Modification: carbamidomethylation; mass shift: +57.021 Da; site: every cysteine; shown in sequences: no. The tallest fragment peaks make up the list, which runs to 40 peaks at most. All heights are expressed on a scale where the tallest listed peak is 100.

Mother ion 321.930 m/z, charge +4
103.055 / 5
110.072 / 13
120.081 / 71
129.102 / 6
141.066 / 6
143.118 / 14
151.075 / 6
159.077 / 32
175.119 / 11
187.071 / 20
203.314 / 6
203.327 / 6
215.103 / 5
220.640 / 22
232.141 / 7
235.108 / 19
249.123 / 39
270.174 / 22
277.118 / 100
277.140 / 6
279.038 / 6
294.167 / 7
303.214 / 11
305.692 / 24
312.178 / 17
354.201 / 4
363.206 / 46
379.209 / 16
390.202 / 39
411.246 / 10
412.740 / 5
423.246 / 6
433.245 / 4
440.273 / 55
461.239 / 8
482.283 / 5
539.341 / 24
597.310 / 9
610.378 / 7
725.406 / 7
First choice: FELAVDAVHRK, probability 90%
PTMs: none; Bond coverage: 8 of 10; Neutral mass: 1283.691 Da
What each peak is: b2 277.118, immonium F 120.081, y3 440.273, y6^2 363.206, b3 390.202, a2 249.123, int(DA-28) 159.077, y4 539.341, y5^2 305.692, y4^2 270.174, y3^2 220.640, int(DA) 187.071, immonium H 110.072, y2 303.214, b4 461.239, int(HR) 294.167, y5 610.378, y6 725.406, y1-18 129.102, y3-17 423.246, y7^2 412.740, int(VD) 215.103, y6-18^2 354.201, a4 433.245

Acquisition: The sample analysed here came from Homo sapiens. The sample: strain: HEK293; material: cells; method: SILAC labelling; fraction: 06. Protease for the digest: trypsin. Acquired with HCD fragmentation.